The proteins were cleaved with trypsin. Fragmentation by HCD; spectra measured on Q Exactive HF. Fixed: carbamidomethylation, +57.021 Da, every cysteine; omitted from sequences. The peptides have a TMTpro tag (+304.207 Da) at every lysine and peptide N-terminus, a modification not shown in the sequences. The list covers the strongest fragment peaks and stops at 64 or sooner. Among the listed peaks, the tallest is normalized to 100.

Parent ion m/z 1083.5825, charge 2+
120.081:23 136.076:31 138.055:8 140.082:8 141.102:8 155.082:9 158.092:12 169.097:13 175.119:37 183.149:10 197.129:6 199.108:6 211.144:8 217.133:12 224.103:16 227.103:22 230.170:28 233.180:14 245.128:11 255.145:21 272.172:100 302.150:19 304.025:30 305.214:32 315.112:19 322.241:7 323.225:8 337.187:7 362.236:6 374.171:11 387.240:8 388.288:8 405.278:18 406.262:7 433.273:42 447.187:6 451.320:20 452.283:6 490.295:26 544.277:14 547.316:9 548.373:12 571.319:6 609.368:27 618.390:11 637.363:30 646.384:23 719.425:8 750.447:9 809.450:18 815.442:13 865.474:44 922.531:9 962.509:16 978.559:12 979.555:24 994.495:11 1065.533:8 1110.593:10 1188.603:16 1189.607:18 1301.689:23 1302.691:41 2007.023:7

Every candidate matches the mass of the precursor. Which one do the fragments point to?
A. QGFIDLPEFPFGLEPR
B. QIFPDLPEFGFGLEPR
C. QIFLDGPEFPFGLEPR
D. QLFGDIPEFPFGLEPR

Answer: A

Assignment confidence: firm, 99%
Fragment ions: imm. F = 120.08, y1-NH3 = 158.09, y1 = 175.12, internal LP-CO = 183.15, internal PE-CO = 199.11, internal LP = 211.14, internal FP-CO = 217.13, internal PE = 227.10, internal FP = 245.13, y2-NH3 = 255.15, y2 = 272.17, internal PFG = 302.15, cleaved tag = 305.21, internal PEF = 374.17, a1 = 405.28, b1 = 433.27, b2 = 490.30, internal PFGLE = 544.28, y5 = 571.32, a3 = 609.37, b3 = 637.36, b4 = 750.45, y7 = 815.44, b5 = 865.47, y8 = 962.51, b6 = 978.56, y10 = 1188.60, y10 isotope = 1189.61, y11 = 1301.69